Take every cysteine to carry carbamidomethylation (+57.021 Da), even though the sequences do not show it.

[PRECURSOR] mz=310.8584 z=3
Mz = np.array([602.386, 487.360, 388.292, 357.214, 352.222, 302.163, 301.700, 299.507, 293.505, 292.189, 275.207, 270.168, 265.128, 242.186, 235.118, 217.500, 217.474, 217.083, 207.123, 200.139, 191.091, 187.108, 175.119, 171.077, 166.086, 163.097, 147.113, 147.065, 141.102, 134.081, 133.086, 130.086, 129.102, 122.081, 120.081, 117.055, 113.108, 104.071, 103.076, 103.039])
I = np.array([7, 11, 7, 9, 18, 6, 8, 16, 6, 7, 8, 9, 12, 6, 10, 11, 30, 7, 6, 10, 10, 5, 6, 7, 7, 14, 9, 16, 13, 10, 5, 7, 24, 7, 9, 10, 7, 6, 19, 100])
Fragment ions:
y1	147.11
y2	275.21
y3	388.29
y4	487.36
y5	602.39
y5²⁺	301.70
y6²⁺	352.22
y1-H2O	129.10
y1-NH3	130.09
a2	200.14
Suggested sequence: NLTDVIKK (prob. 0.99)
Mods: none
Theoretical neutral mass: 929.5546 Da
Precursor mass error: -1.3 ppm
Intensity explained: 22%
Backbone bonds with an ion: 6 of 7
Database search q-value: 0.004
Neutral mass: 929.553 Da

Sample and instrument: The sample analysed here came from Homo sapiens. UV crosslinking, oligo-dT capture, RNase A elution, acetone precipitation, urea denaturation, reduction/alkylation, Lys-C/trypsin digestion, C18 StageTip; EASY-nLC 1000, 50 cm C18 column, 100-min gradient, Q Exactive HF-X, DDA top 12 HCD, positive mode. Sample details: material: induced regulatory CD4+ T cells; treatment: UV crosslinking; extract: oligo-dT RNA interactome capture eluate, RNase treated. The protease used was trypsin. Dissociation method: HCD.